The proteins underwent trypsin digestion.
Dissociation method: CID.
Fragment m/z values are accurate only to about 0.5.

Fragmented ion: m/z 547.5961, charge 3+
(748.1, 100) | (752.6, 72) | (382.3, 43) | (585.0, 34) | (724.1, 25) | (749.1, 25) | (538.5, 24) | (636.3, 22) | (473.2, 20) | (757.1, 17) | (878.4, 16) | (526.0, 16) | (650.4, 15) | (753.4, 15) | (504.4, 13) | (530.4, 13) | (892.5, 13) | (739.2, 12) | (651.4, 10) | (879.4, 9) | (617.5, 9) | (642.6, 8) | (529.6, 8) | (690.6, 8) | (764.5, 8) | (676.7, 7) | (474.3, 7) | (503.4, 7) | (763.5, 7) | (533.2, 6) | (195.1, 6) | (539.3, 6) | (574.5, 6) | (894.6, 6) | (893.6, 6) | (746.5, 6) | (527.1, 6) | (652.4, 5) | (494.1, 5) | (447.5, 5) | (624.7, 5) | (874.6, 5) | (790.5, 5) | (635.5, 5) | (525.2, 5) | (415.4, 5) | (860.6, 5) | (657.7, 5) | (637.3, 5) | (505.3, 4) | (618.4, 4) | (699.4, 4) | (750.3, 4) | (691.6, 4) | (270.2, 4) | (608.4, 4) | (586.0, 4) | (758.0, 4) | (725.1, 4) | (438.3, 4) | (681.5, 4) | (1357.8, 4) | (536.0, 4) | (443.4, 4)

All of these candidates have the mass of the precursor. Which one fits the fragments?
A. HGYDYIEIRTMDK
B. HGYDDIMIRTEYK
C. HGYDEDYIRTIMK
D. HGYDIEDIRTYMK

It is A, HGYDYIEIRTMDK. The matched b and y ions number 19 for A, 9 for B, 7 for C and 9 for D.

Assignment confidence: 99%
Fragment annotation: {"y5": 650.4, "y6": 763.5, "y6++": 382.3, "y7": 892.5, "y8++": 503.4, "y9++": 585.0, "y10++": 642.6, "y11++": 724.1, "y12++": 752.6, "b2": 195.1, "b4": 473.2, "b5": 636.3, "b7": 878.4, "b9++": 574.5, "b11++": 690.6, "b12++": 748.1, "b12-H2O++": 739.2, "b4 isotope": 474.3, "b5 isotope": 637.3, "b7 isotope": 879.4, "y7 isotope": 893.6}